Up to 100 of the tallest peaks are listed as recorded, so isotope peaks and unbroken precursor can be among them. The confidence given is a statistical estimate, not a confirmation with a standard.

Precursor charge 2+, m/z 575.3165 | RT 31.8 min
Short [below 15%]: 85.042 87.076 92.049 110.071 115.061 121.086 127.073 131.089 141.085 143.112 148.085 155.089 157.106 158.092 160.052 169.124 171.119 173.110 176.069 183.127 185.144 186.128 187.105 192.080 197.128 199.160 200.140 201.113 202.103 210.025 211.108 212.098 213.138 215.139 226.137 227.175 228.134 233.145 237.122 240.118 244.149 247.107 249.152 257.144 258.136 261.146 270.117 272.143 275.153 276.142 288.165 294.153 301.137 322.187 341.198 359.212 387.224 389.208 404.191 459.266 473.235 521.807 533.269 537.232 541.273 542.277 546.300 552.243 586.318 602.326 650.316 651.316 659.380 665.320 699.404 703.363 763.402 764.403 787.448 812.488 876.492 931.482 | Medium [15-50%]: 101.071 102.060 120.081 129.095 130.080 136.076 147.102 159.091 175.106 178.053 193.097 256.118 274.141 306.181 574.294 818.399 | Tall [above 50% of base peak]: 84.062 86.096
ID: SSVLLLDQM(+15.99)K - good, 90%
Cleavages seen: 5 of 9
Protein: Protein Aster-B (Gramd1b, Q80TI0)
Precursor neutral mass: 1148.618 Da
Peak annotations: 86.096 imm(L/I), 101.071 imm(Q), 274.141 b3, 294.153 y2, 387.224 b4, 473.235 y4-CH4SO, 537.232 y4, 586.318 y5-CH4SO, 650.316 y5, 651.316 y5 13C, 699.404 y6-CH4SO, 763.402 y6, 764.403 y6 13C, 812.488 y7-CH4SO, 876.492 y7

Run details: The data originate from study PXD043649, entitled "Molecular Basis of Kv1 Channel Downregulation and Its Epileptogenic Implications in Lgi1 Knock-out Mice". Sample organism: Mus musculus. Recorded for this sample: extract: anti-Kv1.2 immunoprecipitate (CHAPS-solubilised). Proteolysis: trypsin. Mass spectrometer used: Q Exactive.